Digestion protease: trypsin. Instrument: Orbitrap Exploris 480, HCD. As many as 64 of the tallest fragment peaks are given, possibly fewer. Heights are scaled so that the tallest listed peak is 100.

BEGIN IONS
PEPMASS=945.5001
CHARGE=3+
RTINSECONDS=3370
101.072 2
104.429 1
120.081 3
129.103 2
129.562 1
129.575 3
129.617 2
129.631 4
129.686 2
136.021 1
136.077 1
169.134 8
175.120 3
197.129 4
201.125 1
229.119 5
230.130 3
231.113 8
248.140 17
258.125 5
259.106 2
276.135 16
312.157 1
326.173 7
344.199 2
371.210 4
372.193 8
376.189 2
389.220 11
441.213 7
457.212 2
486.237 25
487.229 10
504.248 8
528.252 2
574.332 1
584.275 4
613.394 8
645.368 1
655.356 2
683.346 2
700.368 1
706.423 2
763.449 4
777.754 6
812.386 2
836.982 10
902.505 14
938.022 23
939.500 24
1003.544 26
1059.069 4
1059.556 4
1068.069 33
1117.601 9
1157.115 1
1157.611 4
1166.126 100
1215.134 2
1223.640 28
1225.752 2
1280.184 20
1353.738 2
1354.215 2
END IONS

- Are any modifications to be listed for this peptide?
  No modification to report.

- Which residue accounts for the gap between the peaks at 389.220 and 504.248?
  gap=115.028; residue=aspartate (D); residue mass=115.027

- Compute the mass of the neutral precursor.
  Subtract 1.00728 from the m/z and multiply the result by 3: 2833.478 Da.

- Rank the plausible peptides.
  1. QFLDPVEMAMFNADVIRVLAGTGALR, confident

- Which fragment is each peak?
  y1 175.120
y6 574.332
y7 645.368
y12 2+ 613.394
y14 2+ 706.423
y15 2+ 763.449
y16 2+ 836.982
y17 2+ 902.505
y18 2+ 938.022
y19 2+ 1003.544
y20 2+ 1068.069
y21 2+ 1117.601
y22 2+ 1166.126
y23 2+ 1223.640
y24 2+ 1280.184
b2 276.135
b3 389.220
b4 504.248
b6 700.368
y20-H2O 2+ 1059.069
y20-NH3 2+ 1059.556
y22-H2O 2+ 1157.115
y22-NH3 2+ 1157.611
y23-NH3 2+ 1215.134
b2-H2O 258.125
b2-NH3 259.106
b3-H2O 371.210
b3-NH3 372.193
b4-H2O 486.237
b5-NH3 584.275
b6-NH3 683.346
b7-NH3 812.386
a1 101.072
a2 248.140
prec-H2O 3+ 939.500
int. PV-CO 169.134
int. PV 197.129
int. LD-CO 201.125
int. LD 229.119
int. DPV 312.157
int. LDP 326.173
int. FLD 376.189
int. PVEM 457.212
int. PVEMA 528.252
imm(F) 120.081

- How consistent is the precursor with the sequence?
  The m/z should be 945.4946 in theory, so the error is +5.8 ppm.

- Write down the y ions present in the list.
  y1, y6, y7, y12, y14, y15, y16, y17, y18, y19, y20, y21, y22, y23 and y24.

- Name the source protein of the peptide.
  F420-dependent methylenetetrahydromethanopterin dehydrogenase (mtd, Q6M099, Methanococcus maripaludis), residues 126 to 151.